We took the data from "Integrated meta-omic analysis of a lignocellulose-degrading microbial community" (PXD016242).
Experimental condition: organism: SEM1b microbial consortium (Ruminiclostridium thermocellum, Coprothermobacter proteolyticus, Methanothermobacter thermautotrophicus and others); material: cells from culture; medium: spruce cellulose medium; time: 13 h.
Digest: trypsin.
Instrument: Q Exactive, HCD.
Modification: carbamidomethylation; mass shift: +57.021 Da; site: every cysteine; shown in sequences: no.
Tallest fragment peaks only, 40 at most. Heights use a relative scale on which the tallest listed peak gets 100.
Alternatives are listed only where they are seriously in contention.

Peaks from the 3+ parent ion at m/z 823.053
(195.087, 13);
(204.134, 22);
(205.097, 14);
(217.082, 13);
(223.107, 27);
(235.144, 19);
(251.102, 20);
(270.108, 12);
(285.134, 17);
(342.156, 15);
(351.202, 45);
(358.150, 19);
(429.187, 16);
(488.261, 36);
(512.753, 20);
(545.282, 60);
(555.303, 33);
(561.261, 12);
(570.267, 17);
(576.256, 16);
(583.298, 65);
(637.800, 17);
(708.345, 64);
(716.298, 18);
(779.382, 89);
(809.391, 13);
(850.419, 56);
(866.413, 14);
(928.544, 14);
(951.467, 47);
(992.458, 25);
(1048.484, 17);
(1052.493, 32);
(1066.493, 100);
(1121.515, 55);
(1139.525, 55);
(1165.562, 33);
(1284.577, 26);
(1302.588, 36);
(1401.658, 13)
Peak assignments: int GH at 195.087, y2 at 204.134, b2 at 205.097, int DT at 217.082, int SY-CO at 223.107, int SY at 251.102, int HF at 285.134, int GHF at 342.156, y3 at 351.202, int YGH at 358.150, int AYGH at 429.187, y4 at 488.261, y5 at 545.282, a5 at 555.303, b10-H2O 2+ at 561.261, b10 2+ at 570.267, b5 at 583.298, y6 at 708.345, y7 at 779.382, b7 at 809.391, y8 at 850.419, b8 at 866.413, y9 at 951.467, y10-H2O at 1048.484, b9 at 1052.493, y10 at 1066.493, b10-H2O at 1121.515, b10 at 1139.525, y11 at 1165.562, b11-H2O at 1284.577, b11 at 1302.588, b12 at 1401.658
Hits:
#1 FGLQHPEGWSYVDTAAYGHFGK: 99%
Chemical formula: C116H155N29O32 | Monoisotopic mass: 2466.1393 Da | Matched intensity: 89% | Cleavages seen: 16 of 21 | Protein match: S-adenosylmethionine synthase (metK, B5Y952) | Organism: Coprothermobacter proteolyticus | Residues the ladder does not order: F1-G2, L3-H5, P6-E7, G21-K22